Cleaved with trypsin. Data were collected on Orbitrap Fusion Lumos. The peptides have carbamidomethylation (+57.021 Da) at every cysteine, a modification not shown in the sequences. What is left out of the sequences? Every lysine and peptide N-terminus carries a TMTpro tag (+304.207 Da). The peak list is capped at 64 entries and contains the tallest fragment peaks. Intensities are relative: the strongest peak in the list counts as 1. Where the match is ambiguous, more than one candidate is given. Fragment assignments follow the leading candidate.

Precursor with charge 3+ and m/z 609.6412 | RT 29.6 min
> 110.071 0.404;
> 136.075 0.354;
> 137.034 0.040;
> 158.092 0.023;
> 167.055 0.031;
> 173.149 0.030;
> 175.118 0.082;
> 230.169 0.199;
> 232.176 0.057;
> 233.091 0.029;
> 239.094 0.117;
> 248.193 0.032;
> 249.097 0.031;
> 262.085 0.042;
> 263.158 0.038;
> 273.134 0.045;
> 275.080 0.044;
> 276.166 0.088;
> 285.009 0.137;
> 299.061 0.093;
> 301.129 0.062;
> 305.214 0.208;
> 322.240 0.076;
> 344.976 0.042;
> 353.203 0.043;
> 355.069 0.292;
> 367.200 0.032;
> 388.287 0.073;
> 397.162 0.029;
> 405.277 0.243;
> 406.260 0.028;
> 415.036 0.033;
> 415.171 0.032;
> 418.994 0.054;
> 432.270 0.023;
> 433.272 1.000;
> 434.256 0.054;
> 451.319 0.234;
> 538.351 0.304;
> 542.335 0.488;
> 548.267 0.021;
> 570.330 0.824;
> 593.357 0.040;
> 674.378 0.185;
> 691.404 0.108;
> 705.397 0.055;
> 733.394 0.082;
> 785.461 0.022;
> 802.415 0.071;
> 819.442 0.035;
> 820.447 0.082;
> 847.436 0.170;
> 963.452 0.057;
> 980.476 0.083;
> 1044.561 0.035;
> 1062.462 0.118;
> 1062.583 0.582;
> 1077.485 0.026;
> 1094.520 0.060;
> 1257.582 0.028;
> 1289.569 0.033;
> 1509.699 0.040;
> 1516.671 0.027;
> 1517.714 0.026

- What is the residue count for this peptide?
  It has 9 residues.

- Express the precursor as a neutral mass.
  1825.902 Da, which is the difference m/z − 1.00728 multiplied by 3.

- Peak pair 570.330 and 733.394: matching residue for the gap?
  The gap comes to 163.064. The residue that fits is tyrosine (Y), residue mass 163.063.

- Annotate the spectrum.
  y1 at 451.319, y2 at 538.351, y3 at 691.404, y4 at 820.447, y5 at 980.476, y6 at 1094.520, y7 at 1257.582, b1 at 433.272, b2 at 570.330, b3 at 733.394, b3^2 at 367.200, b4 at 847.436, b7 at 1289.569, y3-17 at 674.378, y5-17 at 963.452, y6-17 at 1077.485, a1 at 405.277, a2 at 542.335, a3 at 705.397, a4 at 819.442, internal HY-28 at 273.134, internal NC at 275.080, internal HY at 301.129, internal HYN at 415.171, imm H at 110.071, imm Y at 136.075, cleaved tag at 305.214

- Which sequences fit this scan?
  QHYNCEH[+15.9949]SK (90%)

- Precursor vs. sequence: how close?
  By calculation the m/z is 609.6415, which means an error of -0.5 ppm.

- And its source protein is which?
  Serpin H1 (Serpinh1, P19324), residues 151 to 159.

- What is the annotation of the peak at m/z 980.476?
  m/z 980.476 is assigned as y5, that is, the last 5 residues (CEHSK), charge 1+.

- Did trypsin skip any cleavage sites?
  None.